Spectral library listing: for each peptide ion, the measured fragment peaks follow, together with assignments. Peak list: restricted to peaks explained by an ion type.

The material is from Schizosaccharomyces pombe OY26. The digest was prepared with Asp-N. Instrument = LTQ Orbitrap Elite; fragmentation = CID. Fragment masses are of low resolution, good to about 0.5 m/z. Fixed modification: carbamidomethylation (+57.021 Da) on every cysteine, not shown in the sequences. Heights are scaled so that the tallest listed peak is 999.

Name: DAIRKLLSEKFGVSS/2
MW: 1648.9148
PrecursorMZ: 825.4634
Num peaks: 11
584.43 145 b5
624.28 109 y6
679.86 449 b12++
697.37 182 b6
729.57 999 b13++
768.26 449 y14++
879.51 157 b8-H2O
1026.59 300 b9
1027.56 149 b9 iso1
1154.68 264 b10
1155.66 175 b10 iso1
P(correct): 99%

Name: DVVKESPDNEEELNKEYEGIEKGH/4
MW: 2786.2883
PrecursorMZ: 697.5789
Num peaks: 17
470.26 235 y4
557.33 362 b10++
595.29 258 y10++
640.27 969 y6
641.24 309 y6 iso1
652.52 251 y11++
658.15 211 b6
708.74 240 y12++
769.39 295 y7
773.39 562 y13++
800.29 242 b14++
837.82 760 y14++
858.71 999 y22+++
870.36 306 b8
928.59 385 b16++
932.36 194 y8
959.51 163 y16++
P(correct): 99%